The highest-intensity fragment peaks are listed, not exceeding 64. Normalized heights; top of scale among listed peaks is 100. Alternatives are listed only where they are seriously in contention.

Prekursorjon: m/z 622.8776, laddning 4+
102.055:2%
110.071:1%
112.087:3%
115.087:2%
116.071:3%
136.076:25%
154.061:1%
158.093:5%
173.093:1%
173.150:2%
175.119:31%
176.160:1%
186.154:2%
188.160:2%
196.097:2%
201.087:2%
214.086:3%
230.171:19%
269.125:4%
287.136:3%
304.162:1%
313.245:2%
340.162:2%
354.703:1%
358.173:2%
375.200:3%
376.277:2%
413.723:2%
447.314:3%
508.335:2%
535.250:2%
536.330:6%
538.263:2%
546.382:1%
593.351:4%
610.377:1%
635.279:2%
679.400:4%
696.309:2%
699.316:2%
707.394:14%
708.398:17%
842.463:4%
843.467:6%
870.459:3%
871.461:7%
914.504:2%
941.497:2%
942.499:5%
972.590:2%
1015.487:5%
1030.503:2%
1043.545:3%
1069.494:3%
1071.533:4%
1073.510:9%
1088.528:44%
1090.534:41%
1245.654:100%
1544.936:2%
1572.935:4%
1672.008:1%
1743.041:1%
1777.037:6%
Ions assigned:
102.055,Imm-E
230.171,whole tag
376.277,y1
447.314,y2
546.382,y3
972.590,b5
1544.936,a8
1572.935,b8
1672.008,b9
1743.041,b10
Best hit: [+229.1629]-AQK[+229.1629]ADK[+229.1629]NEVAAEVAK[+229.1629], 90%
Modifications: a TMT 6/10/11-plex tag on the N-terminus, a TMT 6/10/11-plex tag on K3, a TMT 6/10/11-plex tag on K6 and a TMT 6/10/11-plex tag on K15; Calculated monoisotopic mass: 2487.4832 Da; Precursor mass error: -0.8 ppm; Backbone bonds with an ion: 7 of 14; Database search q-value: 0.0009; From protein: Methionine--tRNA ligase, cytoplasmic (MARS1, P56192); Organism: Homo sapiens; Order taken from the database: A1-D5, K6-E8, A11-E12

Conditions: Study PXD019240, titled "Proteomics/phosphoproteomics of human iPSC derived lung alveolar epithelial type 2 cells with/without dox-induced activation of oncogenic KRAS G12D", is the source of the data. In terms of species, the sample is from Homo sapiens. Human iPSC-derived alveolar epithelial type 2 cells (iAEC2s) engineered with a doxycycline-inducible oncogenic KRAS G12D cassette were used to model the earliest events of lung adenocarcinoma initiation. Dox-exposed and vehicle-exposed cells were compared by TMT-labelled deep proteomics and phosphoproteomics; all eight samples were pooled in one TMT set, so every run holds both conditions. Protease: trypsin. MS instrument: Q Exactive HF-X. Fragment m/z values are singly charged equivalents where a charge could be assigned, and as recorded otherwise.